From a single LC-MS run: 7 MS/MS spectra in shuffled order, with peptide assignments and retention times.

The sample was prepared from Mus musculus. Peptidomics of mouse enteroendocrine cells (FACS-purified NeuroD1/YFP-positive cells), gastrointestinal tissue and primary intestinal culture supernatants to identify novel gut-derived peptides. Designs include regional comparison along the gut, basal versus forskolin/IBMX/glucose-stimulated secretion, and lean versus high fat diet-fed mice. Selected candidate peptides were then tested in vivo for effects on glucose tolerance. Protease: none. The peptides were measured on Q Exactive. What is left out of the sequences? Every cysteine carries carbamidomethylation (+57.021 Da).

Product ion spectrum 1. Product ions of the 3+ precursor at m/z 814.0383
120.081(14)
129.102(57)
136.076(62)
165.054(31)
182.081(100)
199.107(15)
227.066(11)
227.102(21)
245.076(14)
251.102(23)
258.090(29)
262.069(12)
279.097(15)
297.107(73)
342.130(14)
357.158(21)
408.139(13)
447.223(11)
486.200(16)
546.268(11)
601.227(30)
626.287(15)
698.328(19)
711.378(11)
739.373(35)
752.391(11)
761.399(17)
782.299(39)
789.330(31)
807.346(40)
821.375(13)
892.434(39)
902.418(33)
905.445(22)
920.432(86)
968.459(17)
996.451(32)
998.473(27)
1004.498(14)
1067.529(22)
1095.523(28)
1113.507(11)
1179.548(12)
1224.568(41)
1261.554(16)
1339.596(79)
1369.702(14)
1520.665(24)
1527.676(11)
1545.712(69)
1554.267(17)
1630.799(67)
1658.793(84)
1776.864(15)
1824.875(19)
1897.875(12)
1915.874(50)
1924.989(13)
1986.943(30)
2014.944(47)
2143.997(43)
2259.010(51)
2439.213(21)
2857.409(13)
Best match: VGTKCCTLPEDQRLPCVEDY (confidence 99%)
Annotation: 129.10 a2, 136.08 imm Y, 182.08 y1, 199.11 internal PE-CO, 227.07 internal ED-H2O, 227.10 internal PE, 245.08 internal ED, 258.09 internal PC, 279.10 y2-H2O, 297.11 y2, 342.13 internal PED, 357.16 internal PCV, 408.14 y3-H2O, 486.20 internal PCVE, 546.27 b5, 601.23 internal PCVED, 626.29 internal PEDQR, 739.37 internal PEDQRL, 782.30 y6, 789.33 b7-H2O, 807.35 b7, 892.43 a8, 902.42 b8-H2O, 920.43 b8, 1179.55 y9, 1261.55 b11, 1520.67 y12, 1545.71 b13, 1630.80 a14, 1658.79 b14, 1897.88 b16-H2O, 1915.87 b16, 1986.94 a17, 2014.94 b17, 2144.00 b18, 2259.01 b19
Recorded at 63.5 min

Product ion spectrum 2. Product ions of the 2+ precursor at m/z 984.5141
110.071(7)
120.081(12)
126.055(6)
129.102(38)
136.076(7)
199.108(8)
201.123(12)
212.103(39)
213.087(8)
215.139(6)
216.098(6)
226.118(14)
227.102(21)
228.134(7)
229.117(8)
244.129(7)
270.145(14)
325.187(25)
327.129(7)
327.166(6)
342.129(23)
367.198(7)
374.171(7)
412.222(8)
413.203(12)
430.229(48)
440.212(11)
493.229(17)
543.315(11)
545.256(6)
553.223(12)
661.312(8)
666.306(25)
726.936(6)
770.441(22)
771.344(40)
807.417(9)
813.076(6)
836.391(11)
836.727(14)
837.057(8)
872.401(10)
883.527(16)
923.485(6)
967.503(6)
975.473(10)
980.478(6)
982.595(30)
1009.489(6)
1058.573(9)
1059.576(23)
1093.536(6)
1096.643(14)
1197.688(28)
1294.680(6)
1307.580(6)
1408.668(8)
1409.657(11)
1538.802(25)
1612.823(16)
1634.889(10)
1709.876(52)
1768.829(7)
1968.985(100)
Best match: KATEIGGILVNTPEDPNLS (confidence 99%)
Annotation: 201.12 y2-H2O, 228.13 internal IGG, 325.19 internal PNL, 327.13 internal DPN, 342.13 internal PED, 412.22 b4-H2O, 413.20 b4-NH3, 430.23 b4, 440.21 internal DPNL, 543.32 b5, 545.26 y5, 553.22 internal PEDPN, 666.31 internal PEDPNL, 770.44 b8, 771.34 y7, 872.40 y8, 883.53 b9, 923.49 b18-NH3^2, 982.60 b10, 1096.64 b11, 1197.69 b12, 1538.80 b15
Recorded at 67.0 min

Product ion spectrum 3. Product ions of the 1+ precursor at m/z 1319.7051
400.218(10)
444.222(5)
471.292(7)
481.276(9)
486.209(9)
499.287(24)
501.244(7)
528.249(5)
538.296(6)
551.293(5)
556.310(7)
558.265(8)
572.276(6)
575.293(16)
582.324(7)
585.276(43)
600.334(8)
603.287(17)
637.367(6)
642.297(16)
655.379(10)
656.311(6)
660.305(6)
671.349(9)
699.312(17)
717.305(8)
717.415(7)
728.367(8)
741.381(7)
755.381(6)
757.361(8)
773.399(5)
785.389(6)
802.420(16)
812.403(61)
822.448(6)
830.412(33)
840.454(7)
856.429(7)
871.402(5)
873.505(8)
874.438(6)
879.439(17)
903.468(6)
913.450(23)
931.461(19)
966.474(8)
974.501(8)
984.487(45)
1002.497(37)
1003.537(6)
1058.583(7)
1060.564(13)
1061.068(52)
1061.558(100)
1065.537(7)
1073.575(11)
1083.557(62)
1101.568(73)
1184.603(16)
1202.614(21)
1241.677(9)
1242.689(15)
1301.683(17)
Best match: GGFGGAGVGGITAVTV (confidence 90%)
Annotation: 575.29 a8, 585.28 b8-H2O, 603.29 b8, 642.30 b9-H2O, 660.31 b9, 699.31 b10-H2O, 717.42 y8, 802.42 a11, 812.40 b11-H2O, 830.41 b11, 873.51 y10, 903.47 a12, 913.45 b12-H2O, 931.46 b12, 974.50 a13, 984.49 b13-H2O, 1002.50 b13, 1058.58 y13, 1073.58 a14, 1083.56 b14-H2O, 1101.57 b14, 1184.60 b15-H2O, 1202.61 b15, 1301.68 parent-H2O
Recorded at 69.0 min

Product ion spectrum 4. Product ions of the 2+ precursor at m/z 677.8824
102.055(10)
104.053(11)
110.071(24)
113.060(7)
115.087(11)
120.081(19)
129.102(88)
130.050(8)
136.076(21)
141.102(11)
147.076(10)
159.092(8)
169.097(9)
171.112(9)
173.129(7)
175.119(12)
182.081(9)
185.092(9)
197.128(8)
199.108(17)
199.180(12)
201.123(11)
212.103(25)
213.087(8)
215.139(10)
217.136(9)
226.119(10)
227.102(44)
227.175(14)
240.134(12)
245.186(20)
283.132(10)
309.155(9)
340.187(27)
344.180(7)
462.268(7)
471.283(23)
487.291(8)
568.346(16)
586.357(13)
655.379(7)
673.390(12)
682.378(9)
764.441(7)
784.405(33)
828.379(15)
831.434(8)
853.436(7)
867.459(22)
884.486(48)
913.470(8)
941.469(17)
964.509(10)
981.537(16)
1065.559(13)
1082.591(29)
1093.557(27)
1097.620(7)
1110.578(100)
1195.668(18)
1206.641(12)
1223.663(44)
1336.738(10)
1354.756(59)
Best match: KETKVSPNPELL (confidence 99%)
Annotation: 102.06 imm E, 227.18 y2-H2O, 240.13 b2-H2O, 245.19 y2, 309.16 internal PNP, 340.19 internal PEL, 471.28 y4, 487.29 b4, 568.35 b5-H2O, 586.36 b5, 655.38 b6-H2O, 673.39 b6, 682.38 y6, 867.46 b8-NH3, 884.49 b8, 964.51 b9-NH3, 981.54 b9, 1082.59 a10, 1093.56 b10-NH3, 1097.62 y10, 1110.58 b10, 1195.67 a11, 1206.64 b11-NH3, 1223.66 b11, 1354.76 parent
Recorded at 63.4 min

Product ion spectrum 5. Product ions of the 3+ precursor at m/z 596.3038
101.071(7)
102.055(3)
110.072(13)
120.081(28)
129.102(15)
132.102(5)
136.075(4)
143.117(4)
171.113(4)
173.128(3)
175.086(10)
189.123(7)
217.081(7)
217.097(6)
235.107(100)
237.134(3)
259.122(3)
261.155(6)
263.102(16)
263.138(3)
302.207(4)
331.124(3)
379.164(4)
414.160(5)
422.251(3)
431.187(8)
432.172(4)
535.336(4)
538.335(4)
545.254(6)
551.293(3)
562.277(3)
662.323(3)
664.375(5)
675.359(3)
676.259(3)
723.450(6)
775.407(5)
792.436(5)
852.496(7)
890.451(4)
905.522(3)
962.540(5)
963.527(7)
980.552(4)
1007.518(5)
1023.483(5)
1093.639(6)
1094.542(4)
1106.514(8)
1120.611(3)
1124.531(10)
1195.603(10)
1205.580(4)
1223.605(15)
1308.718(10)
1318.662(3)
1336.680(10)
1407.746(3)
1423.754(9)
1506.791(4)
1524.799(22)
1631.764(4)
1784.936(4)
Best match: DFTDSQLQEGKHVIGL (confidence 99%)
Annotation: 101.07 imm Q, 102.06 imm E, 110.07 imm H, 120.08 imm F, 132.10 y1, 171.11 y2-H2O, 189.12 y2, 217.08 internal TD, 235.11 a2, 237.13 internal HV, 263.10 b2, 302.21 y3, 331.12 internal DSQ, 422.25 internal GKHV, 432.17 internal TDSQ, 538.34 y5, 676.26 b6-H2O, 723.45 y7, 852.50 y8, 962.54 y9-H2O, 963.53 y9-NH3, 980.55 y9, 1093.64 y10, 1308.72 y12, 1423.75 y13, 1506.79 y14-H2O, 1524.80 y14
Recorded at 66.4 min

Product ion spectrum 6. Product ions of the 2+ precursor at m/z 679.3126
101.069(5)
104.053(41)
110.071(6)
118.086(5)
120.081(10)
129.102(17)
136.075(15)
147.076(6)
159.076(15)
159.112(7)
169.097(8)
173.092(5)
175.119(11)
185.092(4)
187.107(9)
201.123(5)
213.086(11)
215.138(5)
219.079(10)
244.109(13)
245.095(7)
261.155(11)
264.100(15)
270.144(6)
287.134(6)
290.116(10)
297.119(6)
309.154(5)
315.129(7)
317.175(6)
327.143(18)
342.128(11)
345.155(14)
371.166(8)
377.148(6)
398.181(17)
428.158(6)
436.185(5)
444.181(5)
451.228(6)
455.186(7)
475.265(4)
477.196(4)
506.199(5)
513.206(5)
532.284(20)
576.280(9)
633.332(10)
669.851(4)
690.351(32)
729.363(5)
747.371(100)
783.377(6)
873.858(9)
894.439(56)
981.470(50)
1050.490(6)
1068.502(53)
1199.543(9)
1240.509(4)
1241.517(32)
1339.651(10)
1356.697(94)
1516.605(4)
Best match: SAMSSFGGTGGGSVR (confidence 99%)
Annotation: 104.05 imm M, 120.08 imm F, 159.08 b2, 159.11 internal SV-CO, 169.10 internal SV-H2O, 175.12 y1, 187.11 internal SV, 219.08 internal MS, 290.12 b3, 377.15 b4, 475.27 y5, 532.28 y6, 633.33 y7, 690.35 y8, 729.36 y9-H2O, 747.37 y9, 894.44 y10, 981.47 y11, 1050.49 y12-H2O, 1068.50 y12, 1199.54 y13
Recorded at 53.1 min

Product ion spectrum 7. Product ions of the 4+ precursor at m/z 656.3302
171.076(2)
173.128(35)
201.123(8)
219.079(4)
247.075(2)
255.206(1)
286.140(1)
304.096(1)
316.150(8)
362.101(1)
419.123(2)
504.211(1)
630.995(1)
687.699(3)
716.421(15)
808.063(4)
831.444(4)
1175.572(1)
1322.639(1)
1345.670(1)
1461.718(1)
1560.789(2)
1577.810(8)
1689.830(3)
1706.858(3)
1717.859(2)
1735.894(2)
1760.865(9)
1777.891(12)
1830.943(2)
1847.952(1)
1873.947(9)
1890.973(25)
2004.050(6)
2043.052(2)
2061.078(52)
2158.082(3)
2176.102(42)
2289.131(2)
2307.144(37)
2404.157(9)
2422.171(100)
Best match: SLDMDGIIAEVRAQYEDIANRSR (confidence 99%)
Annotation: 173.13 a2, 201.12 b2, 219.08 internal DM-CO, 247.08 internal DM, 286.14 internal DGI, 304.10 internal MDG, 316.15 b3, 362.10 internal DMD, 419.12 internal DMDG, 631.00 y16^3, 687.70 y18^3, 716.42 y6, 808.06 y21^3, 831.44 y7, 1322.64 y11, 1461.72 y12-NH3, 1560.79 y13-NH3, 1577.81 y13, 1689.83 y14-NH3, 1706.86 y14, 1760.87 y15-NH3, 1777.89 y15, 1873.95 y16-NH3, 1890.97 y16, 2004.05 y17, 2043.05 y18-H2O, 2061.08 y18, 2158.08 y19-H2O, 2176.10 y19, 2289.13 y20-H2O, 2307.14 y20, 2404.16 y21-H2O, 2422.17 y21
Recorded at 80.8 min